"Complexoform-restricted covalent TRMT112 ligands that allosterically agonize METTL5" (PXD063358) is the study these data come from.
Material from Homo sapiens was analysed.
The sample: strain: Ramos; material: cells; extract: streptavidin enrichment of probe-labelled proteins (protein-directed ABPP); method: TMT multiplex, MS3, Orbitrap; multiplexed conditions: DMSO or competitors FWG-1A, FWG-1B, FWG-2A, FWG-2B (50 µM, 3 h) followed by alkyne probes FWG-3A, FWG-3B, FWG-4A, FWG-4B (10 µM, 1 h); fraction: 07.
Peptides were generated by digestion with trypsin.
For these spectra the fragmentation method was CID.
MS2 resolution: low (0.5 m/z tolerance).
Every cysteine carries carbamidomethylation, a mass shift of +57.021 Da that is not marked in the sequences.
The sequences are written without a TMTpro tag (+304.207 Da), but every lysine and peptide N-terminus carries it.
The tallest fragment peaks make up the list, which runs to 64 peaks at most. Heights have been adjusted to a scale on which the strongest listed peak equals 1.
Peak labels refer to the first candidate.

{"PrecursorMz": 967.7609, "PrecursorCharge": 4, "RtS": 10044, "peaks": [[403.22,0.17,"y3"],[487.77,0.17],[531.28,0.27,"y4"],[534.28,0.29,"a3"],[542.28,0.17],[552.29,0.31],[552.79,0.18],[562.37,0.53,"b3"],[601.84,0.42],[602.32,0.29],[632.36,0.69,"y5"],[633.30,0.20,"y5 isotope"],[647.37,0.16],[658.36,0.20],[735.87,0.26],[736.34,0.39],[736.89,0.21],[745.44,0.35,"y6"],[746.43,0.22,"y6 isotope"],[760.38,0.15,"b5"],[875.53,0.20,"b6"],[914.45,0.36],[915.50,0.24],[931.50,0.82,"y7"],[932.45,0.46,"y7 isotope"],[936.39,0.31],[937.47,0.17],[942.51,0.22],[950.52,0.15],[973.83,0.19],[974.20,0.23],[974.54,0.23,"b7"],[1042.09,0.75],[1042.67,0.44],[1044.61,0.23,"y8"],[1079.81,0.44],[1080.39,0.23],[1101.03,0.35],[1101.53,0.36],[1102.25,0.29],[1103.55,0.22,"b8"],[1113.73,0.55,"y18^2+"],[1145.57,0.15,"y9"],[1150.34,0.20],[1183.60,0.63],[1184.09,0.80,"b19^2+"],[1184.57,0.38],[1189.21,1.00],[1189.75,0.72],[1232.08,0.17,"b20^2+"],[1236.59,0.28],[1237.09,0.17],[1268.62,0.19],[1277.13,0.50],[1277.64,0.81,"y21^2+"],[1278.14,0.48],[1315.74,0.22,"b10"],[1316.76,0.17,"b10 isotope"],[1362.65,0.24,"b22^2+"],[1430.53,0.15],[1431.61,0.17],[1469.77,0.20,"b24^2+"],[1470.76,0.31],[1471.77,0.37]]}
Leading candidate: GSIPTDVEVLPTETEIHNEPFLTLWLTQVER [confident]
Mods: only the fixed ones
Formula: C169[13C]7H276N40[15N]2O55
Monoisotopic mass: 3867.0267 Da
Error: -3.1 ppm
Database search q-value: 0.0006
Protein: Proliferation marker protein Ki-67 (MKI67, P46013)
Protein positions: 424-454
Protein's organism: Homo sapiens
Observed mass: 3867.014 Da